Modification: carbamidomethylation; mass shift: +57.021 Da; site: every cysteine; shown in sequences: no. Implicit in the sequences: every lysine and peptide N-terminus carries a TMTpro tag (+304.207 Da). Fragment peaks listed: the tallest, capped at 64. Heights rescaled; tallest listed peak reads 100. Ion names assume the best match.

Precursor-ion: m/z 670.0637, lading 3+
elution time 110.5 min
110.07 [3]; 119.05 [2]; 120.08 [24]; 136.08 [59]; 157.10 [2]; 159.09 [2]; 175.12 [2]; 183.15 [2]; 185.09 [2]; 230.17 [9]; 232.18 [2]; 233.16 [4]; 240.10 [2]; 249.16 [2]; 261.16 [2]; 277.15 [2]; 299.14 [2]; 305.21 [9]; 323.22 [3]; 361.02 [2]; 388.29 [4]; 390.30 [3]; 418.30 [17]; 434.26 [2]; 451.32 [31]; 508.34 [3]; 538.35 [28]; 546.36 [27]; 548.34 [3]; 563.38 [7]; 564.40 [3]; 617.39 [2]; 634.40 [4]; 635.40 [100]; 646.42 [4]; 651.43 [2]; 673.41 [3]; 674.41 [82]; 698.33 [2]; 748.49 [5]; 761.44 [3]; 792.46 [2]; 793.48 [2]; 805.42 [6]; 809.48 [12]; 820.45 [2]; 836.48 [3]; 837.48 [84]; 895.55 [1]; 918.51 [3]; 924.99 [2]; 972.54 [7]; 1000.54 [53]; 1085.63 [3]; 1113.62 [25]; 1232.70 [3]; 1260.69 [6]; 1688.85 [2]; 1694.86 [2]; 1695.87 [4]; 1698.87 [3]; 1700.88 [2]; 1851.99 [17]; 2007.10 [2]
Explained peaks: 451.32 -> y1, 538.35 -> y2, 635.40 -> y3, 748.49 -> y4, 895.55 -> y5, 418.30 -> b1, 546.36 -> b2, 674.41 -> b3, 837.48 -> b4, 1000.54 -> b5, 1113.62 -> b6, 1260.69 -> b7, 617.39 -> y3-H2O, 820.45 -> b4-NH3, 390.30 -> a1, 646.42 -> a3, 809.48 -> a4, 972.54 -> a5, 1085.63 -> a6, 1232.70 -> a7, 157.10 -> internal PS-CO, 185.09 -> internal PS, 233.16 -> internal LF-CO, 249.16 -> internal YL-CO, 261.16 -> internal LF, 277.15 -> internal YL, 120.08 -> imm(F), 136.08 -> imm(Y), 305.21 -> cleaved tag
Rank 1: LQQYYLFIPSK (99%)
Elemental formula: C85[13C]14H152N16[15N]4O23
Monoisotopic mass: 2007.1690 Da
Precursor mass error: +0.1 ppm
Intensity explained: 84%
Cleavages seen: 10 of 10
Protein: Probable ATP-dependent RNA helicase DDX47 (Ddx47, Q9CWX9)
Residues: 238-248
Taxon: Mus musculus
Observed mass: 2007.169 Da
Order not shown by the fragments: none

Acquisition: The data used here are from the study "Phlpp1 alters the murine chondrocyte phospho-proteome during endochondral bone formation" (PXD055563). Material from Mus musculus was analysed. Conditions of this sample: material: chondrocytes; extract: total protein (unenriched); fraction: 12. Cleavage enzyme: trypsin. Measurements were performed with Orbitrap Fusion Lumos as the instrument.